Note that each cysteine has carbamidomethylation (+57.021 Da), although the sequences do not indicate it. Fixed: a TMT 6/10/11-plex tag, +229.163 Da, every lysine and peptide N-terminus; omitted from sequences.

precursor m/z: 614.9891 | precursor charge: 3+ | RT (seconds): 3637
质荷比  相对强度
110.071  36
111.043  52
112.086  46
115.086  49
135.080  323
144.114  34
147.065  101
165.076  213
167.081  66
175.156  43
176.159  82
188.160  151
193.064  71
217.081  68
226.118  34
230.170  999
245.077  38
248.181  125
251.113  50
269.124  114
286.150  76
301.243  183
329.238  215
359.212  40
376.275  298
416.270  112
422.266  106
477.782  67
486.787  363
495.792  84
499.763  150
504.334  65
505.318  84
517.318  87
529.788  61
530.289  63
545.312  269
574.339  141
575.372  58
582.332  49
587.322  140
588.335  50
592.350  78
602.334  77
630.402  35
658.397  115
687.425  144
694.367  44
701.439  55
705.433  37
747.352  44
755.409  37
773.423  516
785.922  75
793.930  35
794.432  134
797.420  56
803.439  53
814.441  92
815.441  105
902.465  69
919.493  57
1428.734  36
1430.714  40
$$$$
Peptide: VSELDERIS[+79.9663]EK
Confidence: 99%
Modified residues: phosphorylation on S9
Formula: C70[13C]8H134N17[15N]2O29P
Matched intensity: 54%
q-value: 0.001
From protein: Isoform 8 of Dystonin (DST, Q03001-13)
Taxon: Homo sapiens
Stretches of unproven order: I8-S9
Peak identities: 376.275 is y1, 505.318 is y2, 329.238 is b1, 416.270 is b2, 545.312 is b3, 658.397 is b4, 773.423 is b5, 902.465 is b6, 529.788 is b7 2+, 574.339 is y3-H3PO4, 687.425 is y4-H3PO4, 422.266 is y5-H3PO4 2+, 486.787 is y6-H3PO4 2+, 755.409 is b5-H2O, 301.243 is a1, 517.318 is a3, 630.402 is a4, 582.332 is prec-H3PO4 3+, 112.086 is imm. R-NH3, 230.170 is tag ion, 530.289 is b7 2+ M+1

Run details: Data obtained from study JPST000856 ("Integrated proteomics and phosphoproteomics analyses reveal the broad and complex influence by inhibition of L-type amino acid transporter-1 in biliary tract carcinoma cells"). The biological source of the sample is Homo sapiens. Four biliary tract cancer cell lines were treated with the LAT1-specific inhibitor JPH203 to examine changes in protein expression and phosphorylation signalling. Treated and control samples of each cell line were labelled with tandem mass tags and analysed as whole proteome and as IMAC-enriched phosphoproteome, each labelled set split into several fractions. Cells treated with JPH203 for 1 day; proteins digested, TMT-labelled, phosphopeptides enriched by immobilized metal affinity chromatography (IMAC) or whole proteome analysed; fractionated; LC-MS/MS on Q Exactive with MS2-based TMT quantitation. Conditions of this sample: strain: KKU-213; material: biliary tract cancer cells; extract: IMAC phosphopeptide enrichment. Proteins were proteolysed with trypsin. The experiment used Q Exactive as its mass spectrometer.